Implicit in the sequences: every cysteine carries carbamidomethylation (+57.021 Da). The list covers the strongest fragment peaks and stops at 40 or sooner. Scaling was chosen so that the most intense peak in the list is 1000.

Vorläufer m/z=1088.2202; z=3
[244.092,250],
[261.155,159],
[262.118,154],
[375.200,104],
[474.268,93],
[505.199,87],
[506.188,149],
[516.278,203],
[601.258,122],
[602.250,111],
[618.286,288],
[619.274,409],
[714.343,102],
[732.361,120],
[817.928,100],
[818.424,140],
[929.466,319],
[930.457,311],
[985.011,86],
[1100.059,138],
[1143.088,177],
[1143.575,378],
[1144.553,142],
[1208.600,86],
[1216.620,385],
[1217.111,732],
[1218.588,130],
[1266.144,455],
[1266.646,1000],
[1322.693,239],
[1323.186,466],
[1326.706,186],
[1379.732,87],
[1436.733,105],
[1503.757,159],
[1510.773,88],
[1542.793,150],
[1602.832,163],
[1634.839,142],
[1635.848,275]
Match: DQFN[Deamidated]LIVFSTEATQWRPSLVPASAENVNK (less likely, 25%) or DQFNLIVFSTEATQ[Deamidated]WRPSLVPASAENVNK (less likely, 15%) or anything else (about even, 60%)
The doubt is over which residue is modified.
Peak identities under the best match:
[244.092,250] (b2),
[261.155,159] (y2),
[262.118,154] (?),
[375.200,104] (?),
[474.268,93] (y4),
[505.199,87] (?),
[506.188,149] (b4),
[516.278,203] (?),
[601.258,122] (b5-H2O),
[602.250,111] (b5-NH3),
[618.286,288] (?),
[619.274,409] (b5),
[714.343,102] (b6-H2O),
[732.361,120] (b6),
[817.928,100] (?),
[818.424,140] (?),
[929.466,319] (y9),
[930.457,311] (?),
[985.011,86] (?),
[1100.059,138] (?),
[1143.088,177] (y21++),
[1143.575,378] (?),
[1144.553,142] (?),
[1208.600,86] (?),
[1216.620,385] (y22++),
[1217.111,732] (y22++ iso1),
[1218.588,130] (?),
[1266.144,455] (y23++),
[1266.646,1000] (y23++ iso1),
[1322.693,239] (y24++),
[1323.186,466] (y24++ iso1),
[1326.706,186] (?),
[1379.732,87] (?),
[1436.733,105] (y26++),
[1503.757,159] (?),
[1510.773,88] (?),
[1542.793,150] (?),
[1602.832,163] (?),
[1634.839,142] (?),
[1635.848,275] (?)

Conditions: The sample analysed here came from Homo sapiens. Proteolysis was carried out with trypsin. Instrument for these spectra: Q Exactive HF.